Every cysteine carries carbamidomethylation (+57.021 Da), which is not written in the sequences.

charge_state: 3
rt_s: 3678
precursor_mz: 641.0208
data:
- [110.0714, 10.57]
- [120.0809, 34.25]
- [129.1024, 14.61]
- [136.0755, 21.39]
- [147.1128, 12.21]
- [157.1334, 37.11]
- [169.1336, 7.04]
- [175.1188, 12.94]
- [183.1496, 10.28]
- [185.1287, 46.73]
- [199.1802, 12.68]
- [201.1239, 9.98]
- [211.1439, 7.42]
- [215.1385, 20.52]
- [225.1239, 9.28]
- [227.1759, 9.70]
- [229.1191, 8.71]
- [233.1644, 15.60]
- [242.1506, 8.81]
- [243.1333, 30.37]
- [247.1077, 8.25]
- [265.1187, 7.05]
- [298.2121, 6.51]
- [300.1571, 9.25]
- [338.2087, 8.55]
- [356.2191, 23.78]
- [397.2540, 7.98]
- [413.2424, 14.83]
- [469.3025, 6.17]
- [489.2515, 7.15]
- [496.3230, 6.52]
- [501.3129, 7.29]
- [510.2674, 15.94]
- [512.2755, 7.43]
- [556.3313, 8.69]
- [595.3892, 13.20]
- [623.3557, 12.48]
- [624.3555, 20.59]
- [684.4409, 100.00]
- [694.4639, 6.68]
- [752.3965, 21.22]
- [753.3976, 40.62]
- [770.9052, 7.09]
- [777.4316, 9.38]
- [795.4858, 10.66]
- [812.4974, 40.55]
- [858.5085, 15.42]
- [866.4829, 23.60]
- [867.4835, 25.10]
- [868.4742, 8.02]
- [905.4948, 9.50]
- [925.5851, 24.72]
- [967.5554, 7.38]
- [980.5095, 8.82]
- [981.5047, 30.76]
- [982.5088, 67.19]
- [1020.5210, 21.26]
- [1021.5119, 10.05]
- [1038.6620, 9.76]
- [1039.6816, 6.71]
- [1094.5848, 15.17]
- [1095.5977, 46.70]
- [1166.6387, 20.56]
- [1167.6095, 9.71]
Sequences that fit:
#1 LGPLLMAEEGDTVVVHLK, 90%
Molecular formula: C86H145N21O26S | Bond coverage: 7 of 17 | Cleavage: one end was not made by the enzyme
What each peak is: 147.1128 (y1), 397.2540 (y3), 496.3230 (y4), 595.3892 (y5), 694.4639 (y6), 967.5554 (y9), 770.9052 (y14^2), 129.1024 (y1-18), 110.0714 (H immonium)

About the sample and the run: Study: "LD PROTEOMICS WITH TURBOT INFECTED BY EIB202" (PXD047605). The biological material was derived from Scophthalmus maximus. Sample conditions: material: liver lipid droplets; time: 48 hours post-injection; treatment: PBS injection (control). The digest was prepared with trypsin. The fragmentation method was HCD, and the measurements were made on Q Exactive HF.